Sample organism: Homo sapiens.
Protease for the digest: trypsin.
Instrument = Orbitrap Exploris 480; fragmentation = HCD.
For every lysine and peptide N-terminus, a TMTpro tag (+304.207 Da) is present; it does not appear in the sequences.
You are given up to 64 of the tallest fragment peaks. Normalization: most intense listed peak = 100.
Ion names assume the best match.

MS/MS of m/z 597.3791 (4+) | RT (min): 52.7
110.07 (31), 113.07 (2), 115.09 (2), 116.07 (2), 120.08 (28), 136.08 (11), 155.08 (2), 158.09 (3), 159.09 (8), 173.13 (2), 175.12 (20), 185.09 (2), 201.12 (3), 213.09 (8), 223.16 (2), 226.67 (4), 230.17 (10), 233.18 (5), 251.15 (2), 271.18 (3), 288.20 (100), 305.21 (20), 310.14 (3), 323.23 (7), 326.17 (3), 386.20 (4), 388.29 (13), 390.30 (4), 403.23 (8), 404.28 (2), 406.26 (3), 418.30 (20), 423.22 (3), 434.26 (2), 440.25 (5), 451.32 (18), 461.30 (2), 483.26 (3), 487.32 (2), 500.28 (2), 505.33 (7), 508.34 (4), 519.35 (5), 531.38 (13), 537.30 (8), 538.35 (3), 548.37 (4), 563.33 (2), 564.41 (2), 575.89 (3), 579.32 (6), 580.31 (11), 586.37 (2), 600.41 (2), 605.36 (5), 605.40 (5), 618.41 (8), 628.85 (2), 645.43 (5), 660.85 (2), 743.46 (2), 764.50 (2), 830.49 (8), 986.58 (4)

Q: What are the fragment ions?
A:
451.32  y1 +K
548.37  y2 +P
605.40  y3 +G
519.35  y4^2+ +K
575.89  y5^2+ +L
418.30  b1 +I
505.33  b2 +S
618.41  b3 +I
830.49  b5 +PD
986.58  b7 +VG
487.32  b2-H2O
600.41  b3-H2O
390.30  a1
326.17  internal IPD
110.07  imm H
305.21  whole tag

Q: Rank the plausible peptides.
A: ISIPDVGLHLKGPK
Est. probability: 99%
Other candidates: none close

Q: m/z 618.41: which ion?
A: That's b3 at m/z 618.41, in other words the first 3 residues (ISI), charge 1+.

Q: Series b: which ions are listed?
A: b1, b2, b3, b5 and b7.